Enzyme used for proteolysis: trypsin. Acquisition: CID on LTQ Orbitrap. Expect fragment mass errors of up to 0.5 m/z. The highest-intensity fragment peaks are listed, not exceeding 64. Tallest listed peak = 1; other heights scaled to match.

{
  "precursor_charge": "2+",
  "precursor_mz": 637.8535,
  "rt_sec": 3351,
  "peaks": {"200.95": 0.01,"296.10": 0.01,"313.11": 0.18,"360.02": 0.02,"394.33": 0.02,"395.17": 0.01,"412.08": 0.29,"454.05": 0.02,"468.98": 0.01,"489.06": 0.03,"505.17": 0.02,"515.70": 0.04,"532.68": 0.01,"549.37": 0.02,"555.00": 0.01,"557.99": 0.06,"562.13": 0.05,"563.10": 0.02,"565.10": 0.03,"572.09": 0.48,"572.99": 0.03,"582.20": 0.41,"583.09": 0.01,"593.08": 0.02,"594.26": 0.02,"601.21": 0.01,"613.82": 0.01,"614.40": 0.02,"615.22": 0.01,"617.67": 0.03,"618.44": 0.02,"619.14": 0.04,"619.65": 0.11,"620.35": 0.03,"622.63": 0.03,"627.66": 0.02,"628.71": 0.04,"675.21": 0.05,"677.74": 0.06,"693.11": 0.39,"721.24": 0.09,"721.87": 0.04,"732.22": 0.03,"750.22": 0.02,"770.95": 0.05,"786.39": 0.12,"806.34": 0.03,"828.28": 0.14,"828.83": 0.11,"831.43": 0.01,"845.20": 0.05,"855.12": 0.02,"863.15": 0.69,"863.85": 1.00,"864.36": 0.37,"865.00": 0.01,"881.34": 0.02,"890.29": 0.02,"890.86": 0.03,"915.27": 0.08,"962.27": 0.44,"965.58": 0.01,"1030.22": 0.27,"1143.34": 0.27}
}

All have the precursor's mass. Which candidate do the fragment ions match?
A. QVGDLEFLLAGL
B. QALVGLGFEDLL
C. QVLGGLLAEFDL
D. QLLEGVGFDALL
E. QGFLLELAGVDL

B
Counting the matched b and y ions gives 1 for A, 14 for B, 4 for C, 2 for D and 1 for E.

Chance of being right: 0.99
Marked peaks: 313.11 b3; 360.02 y3; 412.08 b4; 489.06 y4; 565.10 b6-NH3; 582.20 b6; 583.09 b6 isotope; 619.14 y5-NH3; 628.71 p-H2O++; 675.21 y6-H2O; 693.11 y6; 786.39 b8; 806.34 y7; 845.20 y8-H2O; 863.15 y8; 915.27 b9; 962.27 y9; 1030.22 b10; 1143.34 b11